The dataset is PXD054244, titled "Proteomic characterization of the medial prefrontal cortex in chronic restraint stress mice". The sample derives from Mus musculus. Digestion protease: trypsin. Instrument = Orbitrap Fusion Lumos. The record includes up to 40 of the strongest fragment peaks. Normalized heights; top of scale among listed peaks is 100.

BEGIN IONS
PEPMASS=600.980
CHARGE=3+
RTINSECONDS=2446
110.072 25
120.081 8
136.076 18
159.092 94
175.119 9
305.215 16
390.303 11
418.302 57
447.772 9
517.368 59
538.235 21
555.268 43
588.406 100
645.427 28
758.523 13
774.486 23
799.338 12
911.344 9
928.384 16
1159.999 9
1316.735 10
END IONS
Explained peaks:
| m/z | ion |
|---|---|
| 555.268 | y4 |
| 799.338 | y6 |
| 928.384 | y7 |
| 418.302 | b1 |
| 517.368 | b2 |
| 588.406 | b3 |
| 774.486 | b4 |
| 538.235 | y4-NH3 |
| 911.344 | y7-NH3 |
| 390.303 | a1 |
| 110.072 | Imm-H |
| 159.092 | Imm-W |
| 305.215 | whole tag |
Top hit: [+304.2071]-IVAWVEEDHREN [firm]
Mods: a TMTpro tag on the N-terminus | Elemental formula: C73[13C]7H122N20[15N]2O25 | Calculated mass: 1799.9127 Da | Bond coverage: 7 of 11 | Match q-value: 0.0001 | Protein: Dixin (Dixdc1, Q80Y83) | Organism: Mus musculus | Neutral mass: 1799.918 Da